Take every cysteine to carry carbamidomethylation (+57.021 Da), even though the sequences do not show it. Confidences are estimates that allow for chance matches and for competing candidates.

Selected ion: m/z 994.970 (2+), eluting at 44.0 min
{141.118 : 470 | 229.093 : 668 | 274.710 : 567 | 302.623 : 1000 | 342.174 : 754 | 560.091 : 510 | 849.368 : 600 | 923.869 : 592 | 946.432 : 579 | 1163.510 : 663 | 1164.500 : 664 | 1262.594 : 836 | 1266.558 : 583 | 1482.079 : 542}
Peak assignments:
y12 1262.594
b3 342.174
b2 229.093
y8 849.368
Peptide call: NNLGQEAVQSVTDDNAGTR (confidence 0.90)
Chemical formula: C78H129N27O34
Monoisotopic mass: 1987.9195 Da
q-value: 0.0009
Protein: Uncharacterized protein (ASPBRDRAFT_141046, A0A1L9V0J0)
Residues: 302-320
Organism: Aspergillus brasiliensis
Observed mass: 1987.925 Da
Order not shown by the fragments: G4-A7, V8-V11, T12-R19

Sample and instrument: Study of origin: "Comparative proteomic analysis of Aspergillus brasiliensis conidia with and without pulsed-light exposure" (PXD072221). In terms of species, the sample is from Aspergillus brasiliensis CBS 101740. The sample: strain: CBS 101740; material: conidia; treatment: untreated control; dose: 0 J/cm2. Proteins were proteolysed with trypsin. The instrument used was Q Exactive HF.